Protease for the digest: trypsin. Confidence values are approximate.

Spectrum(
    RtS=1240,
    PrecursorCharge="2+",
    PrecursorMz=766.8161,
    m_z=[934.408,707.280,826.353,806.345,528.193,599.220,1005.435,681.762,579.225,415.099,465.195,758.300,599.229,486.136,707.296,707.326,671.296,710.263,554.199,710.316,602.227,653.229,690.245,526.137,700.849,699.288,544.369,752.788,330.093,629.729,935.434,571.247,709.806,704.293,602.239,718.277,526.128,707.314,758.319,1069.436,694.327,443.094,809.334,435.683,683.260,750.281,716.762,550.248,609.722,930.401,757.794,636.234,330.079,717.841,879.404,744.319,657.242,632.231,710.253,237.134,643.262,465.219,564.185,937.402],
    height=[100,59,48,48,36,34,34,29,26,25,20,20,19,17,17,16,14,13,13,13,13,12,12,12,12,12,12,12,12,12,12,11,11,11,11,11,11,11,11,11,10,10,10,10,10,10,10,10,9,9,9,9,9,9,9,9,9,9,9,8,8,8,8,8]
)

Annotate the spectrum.
579.225  y4
707.280  y5 +Q
806.345  y6 +V
934.408  y8 +GA
1005.435  y9 +A
681.762  y11(2+) +NY[Phospho]
710.263  y12(2+) +G
528.193  b4
599.220  b5 +A
826.353  b8 +GAV
1069.436  b10 +QD
690.245  y5-17
710.253  b7-17
809.334  b8-17
758.300  prec-17(2+)
415.099  GNY[Phospho] internal
486.136  GNY[Phospho]A internal

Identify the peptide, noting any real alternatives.
* LGNY[Phospho]AGAVQDC[Carbamidomethyl]ER (secure)

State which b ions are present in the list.
b4, b5, b8 and b10.